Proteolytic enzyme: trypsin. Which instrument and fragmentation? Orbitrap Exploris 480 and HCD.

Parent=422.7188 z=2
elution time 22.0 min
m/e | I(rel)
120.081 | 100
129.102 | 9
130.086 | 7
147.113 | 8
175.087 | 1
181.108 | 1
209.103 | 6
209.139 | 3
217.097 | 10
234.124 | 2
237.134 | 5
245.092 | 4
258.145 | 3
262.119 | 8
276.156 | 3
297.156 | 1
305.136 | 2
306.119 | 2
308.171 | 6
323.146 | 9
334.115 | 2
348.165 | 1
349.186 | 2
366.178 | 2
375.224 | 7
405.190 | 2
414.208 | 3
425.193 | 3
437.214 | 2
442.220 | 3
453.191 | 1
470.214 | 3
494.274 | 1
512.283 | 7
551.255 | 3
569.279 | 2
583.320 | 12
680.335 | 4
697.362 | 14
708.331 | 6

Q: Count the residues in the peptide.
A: Residues: 7.

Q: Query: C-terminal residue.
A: Lysine, i.e. K.

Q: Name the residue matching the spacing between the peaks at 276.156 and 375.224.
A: That is a gap of 99.068, so it matches valine (V) (residue mass 99.068).

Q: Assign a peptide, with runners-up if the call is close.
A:
#1 FNAHVEK | very high

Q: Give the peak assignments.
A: Imm-F at 120.081; y1-H2O at 129.102; y1-NH3 at 130.086; y1 at 147.113; AH-CO internal at 181.108; AH internal at 209.103; HV-CO internal at 209.139; a2 at 234.124; HV internal at 237.134; b2-NH3 at 245.092; y2-H2O at 258.145; b2 at 262.119; y2 at 276.156; AHV internal at 308.171; NAH internal at 323.146; HVE-H2O internal at 348.165; y6²⁺ at 349.186; HVE internal at 366.178; y3 at 375.224; parent-NH3²⁺ at 414.208; AHVE internal at 437.214; a4 at 442.220; b4-NH3 at 453.191; b4 at 470.214; y4-H2O at 494.274; y4 at 512.283; b5 at 569.279; y5 at 583.320; y6-NH3 at 680.335; y6 at 697.362

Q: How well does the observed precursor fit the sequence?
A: Against the calculated m/z of 422.7192, the error is -1.0 ppm.